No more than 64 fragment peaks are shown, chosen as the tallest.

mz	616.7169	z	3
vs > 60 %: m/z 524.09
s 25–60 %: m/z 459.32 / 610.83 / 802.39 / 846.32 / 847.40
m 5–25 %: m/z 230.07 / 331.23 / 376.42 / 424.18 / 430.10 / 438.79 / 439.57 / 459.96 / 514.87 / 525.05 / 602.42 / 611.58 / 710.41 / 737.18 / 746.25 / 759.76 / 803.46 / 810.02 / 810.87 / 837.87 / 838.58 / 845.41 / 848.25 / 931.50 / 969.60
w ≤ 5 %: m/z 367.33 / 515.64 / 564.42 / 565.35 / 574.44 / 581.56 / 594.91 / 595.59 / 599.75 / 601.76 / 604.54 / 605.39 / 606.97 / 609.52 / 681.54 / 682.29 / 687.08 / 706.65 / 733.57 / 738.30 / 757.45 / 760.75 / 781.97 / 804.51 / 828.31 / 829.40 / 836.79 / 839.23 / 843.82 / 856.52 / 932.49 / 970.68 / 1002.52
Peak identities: 524.09 y5^2; 846.32 y3; 802.39 b6; 610.83 parent-H2O^3; 459.32 a3 or y4^2; 759.76 y10^2; 710.41 y9^2; 737.18 b10^2; 803.46 b6 M+1; 931.50 b7; 331.23 b1; 581.56 y6^2; 681.54 y8^2; 1002.52 b8; 932.49 b7 M+1; 574.44 b4; 733.57 y2
Best hit: (+229.16)-TVGSLDEALK(+229.16)K(+229.16), probability 99%
Chemical formula: C74[13C]12H149N16[15N]3O24; Calculated monoisotopic mass: 1847.1336 Da; Precursor error: -2.6 ppm; Share of listed intensity explained: 54%; Bond coverage: 10 of 10; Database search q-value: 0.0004; From protein: Prostaglandin reductase 1 (PTGR1, A0A671UGX6); Protein positions: 211-221; Neutral mass: 1847.129 Da; Order not shown by the fragments: none

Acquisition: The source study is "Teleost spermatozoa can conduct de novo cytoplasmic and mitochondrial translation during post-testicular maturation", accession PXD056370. Sample species: Sparus aurata. Protease used: trypsin. The data were collected using CID fragmentation. Fragments were measured at unit resolution, so match them within 0.5 m/z.